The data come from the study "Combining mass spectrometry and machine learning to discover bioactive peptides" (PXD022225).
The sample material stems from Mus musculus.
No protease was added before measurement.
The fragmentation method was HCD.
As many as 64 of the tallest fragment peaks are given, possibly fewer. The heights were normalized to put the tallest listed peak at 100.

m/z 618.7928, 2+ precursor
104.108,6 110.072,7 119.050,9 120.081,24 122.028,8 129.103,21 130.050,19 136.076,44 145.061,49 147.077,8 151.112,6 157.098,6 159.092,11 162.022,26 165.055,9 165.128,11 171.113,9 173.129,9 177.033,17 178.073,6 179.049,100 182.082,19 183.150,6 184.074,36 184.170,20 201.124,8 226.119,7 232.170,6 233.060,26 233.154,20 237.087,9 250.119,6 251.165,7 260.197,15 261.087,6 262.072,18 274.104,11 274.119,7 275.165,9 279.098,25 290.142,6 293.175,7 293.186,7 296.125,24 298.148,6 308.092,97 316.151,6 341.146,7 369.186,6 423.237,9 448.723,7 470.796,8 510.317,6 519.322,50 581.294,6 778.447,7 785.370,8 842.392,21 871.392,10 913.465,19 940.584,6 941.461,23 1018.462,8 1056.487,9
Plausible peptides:
  DWRNVNGVNY (fairly high, 90%)
Theoretical neutral mass: 1235.5683 Da
Precursor mass error: +2.2 ppm
Explained intensity: 20%
Bond coverage: 4 of 9
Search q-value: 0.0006
Protein: Cathepsin Z (Ctsz, Q9WUU7)
Residues: 69-78
Residues the ladder does not order: D1-N6
Marked peaks: immonium Y (136.08), immonium W (159.09), y1 (182.08), a2 (274.12), y2-NH3 (279.10), y2 (296.13), b6 (785.37), b7 (842.39), a8 (913.47), b8 (941.46)